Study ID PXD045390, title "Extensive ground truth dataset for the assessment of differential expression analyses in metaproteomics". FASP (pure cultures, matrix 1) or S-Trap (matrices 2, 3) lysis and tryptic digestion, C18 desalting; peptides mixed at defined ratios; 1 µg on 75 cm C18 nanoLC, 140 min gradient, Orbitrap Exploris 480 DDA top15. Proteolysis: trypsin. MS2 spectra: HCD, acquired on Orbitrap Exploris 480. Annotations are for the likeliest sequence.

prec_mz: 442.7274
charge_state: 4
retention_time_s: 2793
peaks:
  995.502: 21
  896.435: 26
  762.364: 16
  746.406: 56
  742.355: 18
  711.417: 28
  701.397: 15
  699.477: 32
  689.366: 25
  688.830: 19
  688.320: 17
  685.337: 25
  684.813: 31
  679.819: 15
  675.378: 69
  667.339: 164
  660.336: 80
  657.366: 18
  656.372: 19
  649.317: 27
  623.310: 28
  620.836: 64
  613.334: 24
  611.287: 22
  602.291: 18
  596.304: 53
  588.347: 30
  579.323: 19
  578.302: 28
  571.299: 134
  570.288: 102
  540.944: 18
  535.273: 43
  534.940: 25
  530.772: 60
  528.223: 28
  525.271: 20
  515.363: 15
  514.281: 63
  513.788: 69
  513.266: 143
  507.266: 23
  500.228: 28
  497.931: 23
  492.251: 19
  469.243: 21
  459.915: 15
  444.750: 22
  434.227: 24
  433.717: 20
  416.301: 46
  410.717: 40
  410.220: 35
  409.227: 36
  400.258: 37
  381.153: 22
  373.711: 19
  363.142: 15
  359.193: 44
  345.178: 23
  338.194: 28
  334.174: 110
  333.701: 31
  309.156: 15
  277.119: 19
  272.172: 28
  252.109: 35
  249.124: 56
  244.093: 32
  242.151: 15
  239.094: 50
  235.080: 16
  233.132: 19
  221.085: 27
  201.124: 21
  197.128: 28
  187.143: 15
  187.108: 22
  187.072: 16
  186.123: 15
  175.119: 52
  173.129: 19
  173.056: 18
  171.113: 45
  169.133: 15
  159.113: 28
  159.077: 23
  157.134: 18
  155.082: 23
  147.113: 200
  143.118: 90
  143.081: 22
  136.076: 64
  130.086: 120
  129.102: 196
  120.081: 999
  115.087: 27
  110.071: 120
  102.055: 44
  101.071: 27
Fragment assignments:
- 147.113: y1+ +K
- 400.258: y4+ +PGV
- 657.366: y7+ +DAA
- 513.788: y11++
- 571.299: y12++ +D
- 620.836: y13++ +V
- 689.366: y14++ +H
- 459.915: y14+++
- 497.931: y15+++ +N
- 540.944: y16+++ +E
- 277.119: b2+ +FE
- 528.223: b4+ +NH
- 684.813: b13++
- 129.102: y1-H2O+
- 130.086: y1-NH3+
- 363.142: b6-NH3++
- 249.124: a2+
- 500.228: a4+
- 381.153: int. ENH
- 102.055: imm. E
- 110.071: imm. H
- 120.081: imm. F
Proposed peptide: FENHVDGGVRDAAPGVK
Match probability: 99%
Theoretical neutral mass: 1766.8700 Da; Precursor error: +5.9 ppm; Bonds covered: 9 of 16; Residues whose order the peaks leave open: G7-R10, D11-A13, P14-V16
Apparently also in the isolation window: KTDPAFPPNPDK, charge 3, m/z 442.89; its peaks: b3+ 345.178, y3+ 359.193, b5+ 513.266, y5+ 570.288, b6+ 660.336, y6+ 667.339